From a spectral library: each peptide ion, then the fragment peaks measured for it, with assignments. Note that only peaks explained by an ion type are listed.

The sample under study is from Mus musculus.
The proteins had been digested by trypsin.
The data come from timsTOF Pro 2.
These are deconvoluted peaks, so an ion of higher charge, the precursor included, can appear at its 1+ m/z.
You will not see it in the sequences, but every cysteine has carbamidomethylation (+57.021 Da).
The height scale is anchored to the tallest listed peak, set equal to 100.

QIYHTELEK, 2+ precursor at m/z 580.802
389.237 = 2 y3 | 518.281 = 2 y4 | 525.245 = 2 b4-NH3 | 619.327 = 9 y5 |
626.293 = 2 b5-NH3 | 755.335 = 4 b6-NH3 | 756.385 = 14 y6 | 867.434 = 2 b7-H2O |
868.420 = 5 b7-NH3 | 885.446 = 3 b7 | 901.444 = 2 y7-H2O | 919.450 = 32 y7 |
996.476 = 4 b8-H2O | 997.465 = 5 b8-NH3 | 1014.488 = 5 b8 | 1032.533 = 5 y8 |
1160.589 = 100 precursor
Assignment confidence: 0.99

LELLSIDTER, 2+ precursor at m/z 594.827
314.208 = 2 int. LLS | 356.216 = 22 b3 | 405.205 = 2 y3 | 408.219 = 2 y7-H2O²⁺ |
441.305 = 3 a4 | 464.756 = 6 y8-H2O²⁺ | 469.299 = 5 b4 | 520.231 = 13 y4 |
538.285 = 2 y9²⁺ | 633.319 = 23 y5 | 702.334 = 1 y6-H2O | 720.351 = 100 y6 |
815.424 = 1 y7-H2O | 833.437 = 60 y7 | 946.521 = 63 y8 | 1075.568 = 9 y9 |
1188.642 = 7 precursor
Assignment confidence: 0.99